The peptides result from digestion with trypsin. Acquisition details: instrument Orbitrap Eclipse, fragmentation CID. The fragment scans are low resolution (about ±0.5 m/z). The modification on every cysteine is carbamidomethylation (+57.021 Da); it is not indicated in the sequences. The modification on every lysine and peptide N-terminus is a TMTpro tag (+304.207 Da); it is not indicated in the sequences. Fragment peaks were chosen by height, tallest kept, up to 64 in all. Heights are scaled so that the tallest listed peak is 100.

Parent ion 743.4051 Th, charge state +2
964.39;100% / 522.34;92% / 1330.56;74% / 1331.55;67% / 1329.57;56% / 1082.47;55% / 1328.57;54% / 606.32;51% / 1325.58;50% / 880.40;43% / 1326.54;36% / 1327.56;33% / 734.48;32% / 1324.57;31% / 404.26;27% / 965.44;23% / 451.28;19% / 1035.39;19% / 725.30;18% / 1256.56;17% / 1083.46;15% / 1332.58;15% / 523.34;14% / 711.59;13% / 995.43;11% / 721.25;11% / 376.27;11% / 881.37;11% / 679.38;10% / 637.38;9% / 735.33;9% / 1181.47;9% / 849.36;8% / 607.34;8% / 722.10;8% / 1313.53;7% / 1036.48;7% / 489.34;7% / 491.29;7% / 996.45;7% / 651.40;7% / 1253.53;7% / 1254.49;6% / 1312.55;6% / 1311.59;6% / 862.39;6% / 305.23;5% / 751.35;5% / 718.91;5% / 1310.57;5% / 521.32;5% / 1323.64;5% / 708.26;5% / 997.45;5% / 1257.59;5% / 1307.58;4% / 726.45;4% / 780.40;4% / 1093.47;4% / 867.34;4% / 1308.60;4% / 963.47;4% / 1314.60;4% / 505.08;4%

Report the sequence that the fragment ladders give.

The precursor sits at m/z 743.4051 with charge 2+, so the neutral mass is 1484.796 Da.

The y-ion series, read from the C-terminus, with a start of 19.018 (water plus a proton):
y1 451.28: +432.26 = K(+304.21)
y2 522.34: +71.06 = A
y3 637.38: +115.04 = D
y4 751.35: +113.97 = N
y5 880.40: +129.05 = E
y6 995.43: +115.03 = D
y7 1082.47: +87.04 = S
Between the last y ion and the whole peptide (MH+): 403.33 = V with the terminal +304.21

Stepping through the b ions from the N-terminus, beginning from a proton (1.007):
b1 404.26: +403.25 = V with the terminal +304.21
b2 491.29: +87.03 = S
b3 606.32: +115.03 = D
b5 849.36: +243.04 = possibly D + Q, or E + N, or G + W, or R + S (order not shown)
b6 964.39: +115.03 = D
b7 1035.39: +71.00 = A
(MH+ - H2O) less the final b ion: 432.40 = K(+304.21)

Matched peptide: VSDENDAK. Calculated mass: 1484.797 Da.

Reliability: 0.99
Annotated peaks: [(451.28, "y1"), (522.34, "y2"), (637.38, "y3"), (751.35, "y4"), (880.40, "y5"), (995.43, "y6"), (1082.47, "y7"), (404.26, "b1"), (491.29, "b2"), (606.32, "b3"), (849.36, "b5"), (964.39, "b6"), (1035.39, "b7"), (862.39, "y5-H2O"), (376.27, "a1"), (734.48, "precursor-H2O 2+"), (523.34, "y2 isotope"), (607.34, "b3 isotope"), (881.37, "y5 isotope"), (965.44, "b6 isotope"), (996.45, "y6 isotope"), (1036.48, "b7 isotope"), (1083.46, "y7 isotope")]